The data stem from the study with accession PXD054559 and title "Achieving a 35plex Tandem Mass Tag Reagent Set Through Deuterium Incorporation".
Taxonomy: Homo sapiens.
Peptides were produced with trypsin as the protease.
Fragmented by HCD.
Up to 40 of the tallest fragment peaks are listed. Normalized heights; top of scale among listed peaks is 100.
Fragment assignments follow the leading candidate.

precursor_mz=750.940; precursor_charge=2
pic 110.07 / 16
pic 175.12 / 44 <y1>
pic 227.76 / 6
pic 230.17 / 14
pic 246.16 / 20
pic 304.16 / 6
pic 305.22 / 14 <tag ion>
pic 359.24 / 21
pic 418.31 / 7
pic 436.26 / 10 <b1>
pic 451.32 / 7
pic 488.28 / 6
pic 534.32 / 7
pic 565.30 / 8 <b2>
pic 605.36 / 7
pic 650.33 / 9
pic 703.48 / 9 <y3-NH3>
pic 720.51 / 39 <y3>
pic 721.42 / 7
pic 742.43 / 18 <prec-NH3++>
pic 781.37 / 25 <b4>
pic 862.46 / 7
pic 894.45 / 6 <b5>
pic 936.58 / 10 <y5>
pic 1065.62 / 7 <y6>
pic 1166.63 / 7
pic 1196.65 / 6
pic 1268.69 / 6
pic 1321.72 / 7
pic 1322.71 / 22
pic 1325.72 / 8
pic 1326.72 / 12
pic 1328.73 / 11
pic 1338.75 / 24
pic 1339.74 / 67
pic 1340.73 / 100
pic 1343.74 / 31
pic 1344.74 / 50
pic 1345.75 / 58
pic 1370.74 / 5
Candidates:
1. [TMTpro]-METDIK[TMTpro]R, 90%
Chemical formula: C52[13C]14H115N13[15N]4O19S; Calculated mass: 1499.8627 Da; Share of listed intensity explained: 25%; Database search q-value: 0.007; From protein: Protein LLP homolog (LLPH, Q9BRT6); Organism: Homo sapiens